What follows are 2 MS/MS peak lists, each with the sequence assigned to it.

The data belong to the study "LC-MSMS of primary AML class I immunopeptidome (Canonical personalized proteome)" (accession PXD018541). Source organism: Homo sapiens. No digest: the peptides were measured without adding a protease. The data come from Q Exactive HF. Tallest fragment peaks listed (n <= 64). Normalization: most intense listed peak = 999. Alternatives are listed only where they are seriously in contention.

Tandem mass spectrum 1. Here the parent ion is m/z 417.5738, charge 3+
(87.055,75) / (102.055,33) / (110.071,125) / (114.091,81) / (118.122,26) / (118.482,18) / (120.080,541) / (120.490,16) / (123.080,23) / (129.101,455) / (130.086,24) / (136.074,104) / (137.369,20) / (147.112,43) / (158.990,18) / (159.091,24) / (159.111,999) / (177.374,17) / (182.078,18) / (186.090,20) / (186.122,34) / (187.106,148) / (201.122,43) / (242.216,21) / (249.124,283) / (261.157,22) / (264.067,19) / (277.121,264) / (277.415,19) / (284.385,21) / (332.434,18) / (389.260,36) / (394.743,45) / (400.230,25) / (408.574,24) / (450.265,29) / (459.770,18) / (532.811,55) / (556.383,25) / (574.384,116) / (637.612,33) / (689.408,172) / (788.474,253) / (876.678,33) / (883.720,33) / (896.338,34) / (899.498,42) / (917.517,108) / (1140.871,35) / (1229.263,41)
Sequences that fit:
  SVFEVDGKKNK 99%
Peak labels: {"imm(N)": 87.055, "imm(E)": 102.055, "imm(F)": 120.080, "y1-H2O": 129.101, "y1-NH3": 130.086, "y1": 147.112, "a2": 159.111, "b2": 187.106, "internal FE-CO": 249.124, "y2": 261.157, "internal FE": 277.121, "y3": 389.260, "y7++": 394.743, "internal VDGK": 400.230, "y8-H2O++": 450.265, "y9++": 532.811, "y5": 574.384, "y6": 689.408, "y7": 788.474, "y8-H2O": 899.498, "y8": 917.517}

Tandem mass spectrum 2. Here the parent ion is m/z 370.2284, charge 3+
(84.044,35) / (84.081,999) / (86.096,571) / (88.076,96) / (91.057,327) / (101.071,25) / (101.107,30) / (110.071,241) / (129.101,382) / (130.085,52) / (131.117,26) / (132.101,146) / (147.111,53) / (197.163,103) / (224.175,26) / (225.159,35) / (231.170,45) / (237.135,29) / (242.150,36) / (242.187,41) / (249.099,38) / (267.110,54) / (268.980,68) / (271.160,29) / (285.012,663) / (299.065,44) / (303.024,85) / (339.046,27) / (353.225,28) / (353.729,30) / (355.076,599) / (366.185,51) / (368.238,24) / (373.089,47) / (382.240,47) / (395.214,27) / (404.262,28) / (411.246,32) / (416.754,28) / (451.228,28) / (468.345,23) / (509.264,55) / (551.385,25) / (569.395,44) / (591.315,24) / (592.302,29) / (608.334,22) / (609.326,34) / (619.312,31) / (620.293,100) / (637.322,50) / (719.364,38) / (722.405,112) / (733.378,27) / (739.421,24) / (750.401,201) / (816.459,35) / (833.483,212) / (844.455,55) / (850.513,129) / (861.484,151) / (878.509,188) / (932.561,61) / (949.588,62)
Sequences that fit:
  KLQNKEHVI 99%
Peak labels: {"imm(E-H2O)": 84.044, "imm(K-NH3)": 84.081, "imm(L/I)": 86.096, "imm(Q)": 101.071, "a1": 101.107, "imm(H)": 110.071, "y1": 132.101, "b2-H2O": 224.175, "b2-NH3": 225.159, "y2": 231.170, "b2": 242.187, "b3-NH3": 353.225, "internal EHV": 366.185, "y3": 368.238, "internal KEH": 395.214, "y5-NH3": 608.334, "y6-NH3": 722.405, "y6": 739.421, "b7-NH3": 861.484, "b7": 878.509}